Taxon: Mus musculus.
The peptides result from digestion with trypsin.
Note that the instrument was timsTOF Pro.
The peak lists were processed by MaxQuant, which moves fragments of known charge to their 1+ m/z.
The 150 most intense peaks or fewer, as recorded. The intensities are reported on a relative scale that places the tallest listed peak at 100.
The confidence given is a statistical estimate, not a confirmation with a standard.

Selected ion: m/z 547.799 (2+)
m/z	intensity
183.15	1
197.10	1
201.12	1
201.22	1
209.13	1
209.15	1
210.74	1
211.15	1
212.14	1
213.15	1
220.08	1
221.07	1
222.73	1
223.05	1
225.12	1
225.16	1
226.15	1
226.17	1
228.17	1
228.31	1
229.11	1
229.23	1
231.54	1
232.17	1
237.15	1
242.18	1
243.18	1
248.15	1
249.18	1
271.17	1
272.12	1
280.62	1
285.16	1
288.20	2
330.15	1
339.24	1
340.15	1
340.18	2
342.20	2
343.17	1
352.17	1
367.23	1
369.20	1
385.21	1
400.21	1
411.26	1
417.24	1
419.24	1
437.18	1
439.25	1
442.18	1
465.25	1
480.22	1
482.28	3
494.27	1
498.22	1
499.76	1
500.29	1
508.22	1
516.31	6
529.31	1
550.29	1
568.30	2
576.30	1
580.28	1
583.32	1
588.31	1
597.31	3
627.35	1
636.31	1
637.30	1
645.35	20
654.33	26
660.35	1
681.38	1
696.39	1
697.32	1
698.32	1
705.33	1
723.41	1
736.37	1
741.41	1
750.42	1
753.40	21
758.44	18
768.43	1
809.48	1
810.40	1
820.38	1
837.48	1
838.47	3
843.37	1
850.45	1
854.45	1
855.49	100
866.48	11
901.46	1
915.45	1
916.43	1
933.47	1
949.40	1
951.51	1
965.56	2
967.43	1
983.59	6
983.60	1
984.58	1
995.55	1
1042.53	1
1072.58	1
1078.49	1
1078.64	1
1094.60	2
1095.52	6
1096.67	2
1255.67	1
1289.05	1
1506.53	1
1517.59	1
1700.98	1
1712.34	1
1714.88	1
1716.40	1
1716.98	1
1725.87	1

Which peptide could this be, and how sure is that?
{"DLLVGDLHGR": "very high"}

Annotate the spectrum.
| m/z | ion |
|---|---|
| 654.33 | y6 |
| 753.40 | y7 |
| 866.48 | y8 |
| 482.28 | y4 |
| 597.31 | y5 |
| 342.20 | b3 |
| 1094.60 | prec |
| 637.30 | y6-NH3 |
| 736.37 | y7-NH3 |
| 229.11 | b2 |
| 201.12 | a2 |
| 369.20 | y3 |
| 636.31 | y6-H2O |
| 385.21 | internal LVGD |
| 465.25 | y4-NH3 |
| 580.28 | y5-NH3 |
| 352.17 | y3-NH3 |
| 272.12 | internal VGD |

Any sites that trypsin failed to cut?
It has none.

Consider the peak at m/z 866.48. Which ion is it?
m/z 866.48 is labelled y8, which refers to the last 8 residues (LVGDLHGR), charge 1+.

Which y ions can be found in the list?
y3, y4, y5, y6, y7 and y8.